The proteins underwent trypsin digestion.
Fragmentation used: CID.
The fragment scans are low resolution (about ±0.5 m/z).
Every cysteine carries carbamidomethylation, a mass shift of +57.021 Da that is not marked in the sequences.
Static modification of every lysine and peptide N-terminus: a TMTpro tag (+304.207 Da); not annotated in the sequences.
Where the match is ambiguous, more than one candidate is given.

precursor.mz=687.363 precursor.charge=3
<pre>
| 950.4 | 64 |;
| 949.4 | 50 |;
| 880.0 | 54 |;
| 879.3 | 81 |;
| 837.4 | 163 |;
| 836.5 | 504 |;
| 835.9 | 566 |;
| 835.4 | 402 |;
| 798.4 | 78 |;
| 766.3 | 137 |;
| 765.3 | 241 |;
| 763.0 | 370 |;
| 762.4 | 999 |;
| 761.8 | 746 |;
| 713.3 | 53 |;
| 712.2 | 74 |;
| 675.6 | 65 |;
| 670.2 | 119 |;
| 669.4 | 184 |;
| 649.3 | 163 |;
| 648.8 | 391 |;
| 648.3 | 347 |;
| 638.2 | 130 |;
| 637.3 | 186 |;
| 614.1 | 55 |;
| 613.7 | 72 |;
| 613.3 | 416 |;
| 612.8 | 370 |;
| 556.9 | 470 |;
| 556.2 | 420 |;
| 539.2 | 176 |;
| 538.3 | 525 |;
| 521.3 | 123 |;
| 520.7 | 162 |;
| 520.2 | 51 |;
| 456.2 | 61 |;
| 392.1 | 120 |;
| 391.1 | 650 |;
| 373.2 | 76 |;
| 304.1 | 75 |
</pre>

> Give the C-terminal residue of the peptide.
Arginine, symbol R.

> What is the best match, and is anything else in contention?
GSWYIEALAQVFSER, near certain

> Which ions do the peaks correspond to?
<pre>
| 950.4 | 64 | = n/a;
| 949.4 | 50 | = y8;
| 880.0 | 54 | = n/a;
| 879.3 | 81 | = b13^2;
| 837.4 | 163 | = y7 isotope;
| 836.5 | 504 | = y7;
| 835.9 | 566 | = b12^2;
| 835.4 | 402 | = n/a;
| 798.4 | 78 | = b4;
| 766.3 | 137 | = y6 isotope;
| 765.3 | 241 | = y6;
| 763.0 | 370 | = n/a;
| 762.4 | 999 | = b11^2;
| 761.8 | 746 | = n/a;
| 713.3 | 53 | = n/a;
| 712.2 | 74 | = b10^2;
| 675.6 | 65 | = n/a;
| 670.2 | 119 | = n/a;
| 669.4 | 184 | = n/a;
| 649.3 | 163 | = n/a;
| 648.8 | 391 | = b9^2;
| 648.3 | 347 | = n/a;
| 638.2 | 130 | = n/a;
| 637.3 | 186 | = y5;
| 614.1 | 55 | = n/a;
| 613.7 | 72 | = n/a;
| 613.3 | 416 | = b8^2;
| 612.8 | 370 | = n/a;
| 556.9 | 470 | = n/a;
| 556.2 | 420 | = b7^2;
| 539.2 | 176 | = y4 isotope;
| 538.3 | 525 | = y4;
| 521.3 | 123 | = n/a;
| 520.7 | 162 | = b6^2;
| 520.2 | 51 | = y4-H2O;
| 456.2 | 61 | = n/a;
| 392.1 | 120 | = y3 isotope;
| 391.1 | 650 | = y3;
| 373.2 | 76 | = y3-H2O;
| 304.1 | 75 | = y2
</pre>

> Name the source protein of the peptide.
Caspase-2 (CASP2, P42575), residues 383 to 397.

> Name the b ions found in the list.
b4, b6, b7, b8, b9, b10, b11, b12 and b13.

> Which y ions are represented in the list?
y2, y3, y4, y5, y6, y7 and y8.

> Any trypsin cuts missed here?
None present.